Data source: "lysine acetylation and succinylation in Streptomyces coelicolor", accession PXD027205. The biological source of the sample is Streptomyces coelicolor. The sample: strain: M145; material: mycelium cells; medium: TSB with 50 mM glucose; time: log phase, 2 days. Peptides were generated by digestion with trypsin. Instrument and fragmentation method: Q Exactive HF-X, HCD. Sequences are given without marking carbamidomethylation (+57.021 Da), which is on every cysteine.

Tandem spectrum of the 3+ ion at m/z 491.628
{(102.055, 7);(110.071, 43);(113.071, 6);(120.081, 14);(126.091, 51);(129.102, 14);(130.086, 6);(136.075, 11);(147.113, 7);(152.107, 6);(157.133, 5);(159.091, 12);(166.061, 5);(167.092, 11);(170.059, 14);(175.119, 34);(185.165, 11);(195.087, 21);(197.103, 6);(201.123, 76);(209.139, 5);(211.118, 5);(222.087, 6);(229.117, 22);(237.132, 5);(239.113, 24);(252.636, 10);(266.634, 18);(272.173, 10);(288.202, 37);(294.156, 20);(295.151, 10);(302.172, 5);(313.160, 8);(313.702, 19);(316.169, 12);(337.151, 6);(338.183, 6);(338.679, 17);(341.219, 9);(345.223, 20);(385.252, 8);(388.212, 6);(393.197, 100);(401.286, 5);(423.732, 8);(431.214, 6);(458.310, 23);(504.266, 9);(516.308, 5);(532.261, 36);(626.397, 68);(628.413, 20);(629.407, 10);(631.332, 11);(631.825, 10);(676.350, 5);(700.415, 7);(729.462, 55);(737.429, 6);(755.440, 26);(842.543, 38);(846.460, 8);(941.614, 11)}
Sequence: THVGHVLTK(ac)LGLR
Est. probability: 99%
Modifications: acetylation on K9; Elemental formula: C66H113N21O17; Explained intensity: 44%; Backbone bonds with an ion: 10 of 12; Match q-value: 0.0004; Source protein: Two-component response regulator (SCO1654, Q9RJ54); Position in protein: 191-203
Ion assignments: 110.071 (imm H) | 126.091 (imm K(ac)-NH3) | 175.119 (y1) | 211.118 (a2) | 239.113 (b2) | 266.634 (b5(2+)) | 288.202 (y2) | 294.156 (internal HVG) | 316.169 (b6(2+)) | 338.183 (b3) | 341.219 (internal K(ac)LG) | 345.223 (y3) | 431.214 (internal HVGH) | 458.310 (y4) | 504.266 (a5) | 532.261 (b5) | 628.413 (y5) | 631.332 (b6) | 729.462 (y6) | 842.543 (y7) | 941.614 (y8)